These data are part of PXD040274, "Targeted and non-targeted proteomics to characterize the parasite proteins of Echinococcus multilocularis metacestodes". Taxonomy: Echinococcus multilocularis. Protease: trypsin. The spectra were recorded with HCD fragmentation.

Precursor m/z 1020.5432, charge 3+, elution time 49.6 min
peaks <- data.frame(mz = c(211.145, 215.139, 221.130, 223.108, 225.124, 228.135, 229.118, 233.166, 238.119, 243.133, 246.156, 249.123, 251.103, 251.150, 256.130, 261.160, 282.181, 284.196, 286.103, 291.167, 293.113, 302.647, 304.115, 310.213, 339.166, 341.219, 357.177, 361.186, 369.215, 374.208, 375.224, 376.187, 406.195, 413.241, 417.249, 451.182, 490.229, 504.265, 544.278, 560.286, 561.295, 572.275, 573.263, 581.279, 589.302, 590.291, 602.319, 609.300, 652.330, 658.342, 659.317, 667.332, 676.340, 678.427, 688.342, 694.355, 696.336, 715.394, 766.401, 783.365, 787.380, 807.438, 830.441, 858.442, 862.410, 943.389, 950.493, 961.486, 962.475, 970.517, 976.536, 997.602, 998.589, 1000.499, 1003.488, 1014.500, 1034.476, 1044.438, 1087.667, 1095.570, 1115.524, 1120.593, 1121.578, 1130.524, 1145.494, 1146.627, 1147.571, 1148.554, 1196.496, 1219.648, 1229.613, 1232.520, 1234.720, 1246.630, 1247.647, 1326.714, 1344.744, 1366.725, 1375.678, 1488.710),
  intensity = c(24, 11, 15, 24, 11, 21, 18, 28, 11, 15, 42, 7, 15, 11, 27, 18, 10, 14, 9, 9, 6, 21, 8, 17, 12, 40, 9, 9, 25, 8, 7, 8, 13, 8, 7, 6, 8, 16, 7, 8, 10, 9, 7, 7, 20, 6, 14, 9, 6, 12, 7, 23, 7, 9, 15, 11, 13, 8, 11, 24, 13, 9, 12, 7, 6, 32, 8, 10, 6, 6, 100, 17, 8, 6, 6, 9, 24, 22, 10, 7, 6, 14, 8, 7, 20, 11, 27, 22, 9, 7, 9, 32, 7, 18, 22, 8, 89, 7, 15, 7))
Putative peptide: FLDNVSDKDIVELNIPTGIPLVYELDK, 99%
Calculated monoisotopic mass: 3058.6114 Da
Precursor error: -1.2 ppm
From protein: phosphoglycerate mutase (2,3-diphosphoglycerate-dependent) (EmuJ_000799500, A0A068YDW9)
Organism: Echinococcus multilocularis
Observed mass: 3058.608 Da
Order not shown by the fragments: F1-L2, D7-D9, L13-I15, P16-T17, G18-I19, P20-L21, L25-K27
Fragment assignments:
m/z 233.166: a(2)
m/z 238.119: int(PTG-H2O)
m/z 256.130: int(PTG)
m/z 261.160: b(2)
m/z 310.213: int(PLV)
m/z 339.166: int(ELN-H2O)
m/z 341.219: int(LNI)
m/z 357.177: int(ELN)
m/z 369.215: int(IPTG)
m/z 375.224: y(3)
m/z 376.187: b(3)
m/z 406.195: int(YEL)
m/z 490.229: b(4)
m/z 504.265: y(4)
m/z 572.275: b(5)-NH3
m/z 589.302: b(5)
m/z 602.319: int(PLVYE)
m/z 667.332: y(5)
m/z 676.340: b(6)
m/z 688.342: b(12)++
m/z 766.401: y(6)
m/z 858.442: b(15)++
m/z 976.536: y(8)
m/z 1034.476: b(9)
m/z 1130.524: b(10)-NH3
m/z 1146.627: y(10)
m/z 1147.571: b(10)
m/z 1229.613: b(11)-NH3
m/z 1246.630: b(11)
m/z 1326.714: y(12)-H2O
m/z 1344.744: y(12)
m/z 1375.678: b(12)